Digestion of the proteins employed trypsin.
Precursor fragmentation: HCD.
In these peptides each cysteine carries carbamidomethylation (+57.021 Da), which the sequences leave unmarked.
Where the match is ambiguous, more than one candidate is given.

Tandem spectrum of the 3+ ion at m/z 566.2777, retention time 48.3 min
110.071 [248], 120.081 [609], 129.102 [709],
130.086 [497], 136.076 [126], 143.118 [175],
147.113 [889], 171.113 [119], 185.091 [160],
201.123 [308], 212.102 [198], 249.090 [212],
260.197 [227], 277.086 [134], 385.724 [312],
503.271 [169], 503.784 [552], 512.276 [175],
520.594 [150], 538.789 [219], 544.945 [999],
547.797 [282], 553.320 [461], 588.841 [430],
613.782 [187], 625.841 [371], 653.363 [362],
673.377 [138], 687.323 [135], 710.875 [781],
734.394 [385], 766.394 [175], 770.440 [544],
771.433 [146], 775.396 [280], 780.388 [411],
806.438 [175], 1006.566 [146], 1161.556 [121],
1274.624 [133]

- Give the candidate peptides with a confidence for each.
  1. M(+15.99)EDEAVLDRGASFLK, 99%

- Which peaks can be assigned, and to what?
  120.081	F immonium
129.102	y1-H2O
130.086	y1-NH3
143.118	int. AV-CO
147.113	y1
171.113	int. AV
249.090	a2
260.197	y2
277.086	b2
503.784	y9^2+
544.945	p-CH4SO^3+
553.320	y10^2+
588.841	y11^2+
653.363	y12^2+
710.875	y13^2+
766.394	y14-H2O^2+
775.396	y14^2+
1006.566	y9

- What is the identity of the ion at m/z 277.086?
  Assignment for m/z 277.086: b2, i.e. the first 2 residues (ME), charge 1+.

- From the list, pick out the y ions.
  y1, y2, y9, y10, y11, y12, y13 and y14.

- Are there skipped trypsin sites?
  The chain stayed uncut after R9, which makes 1.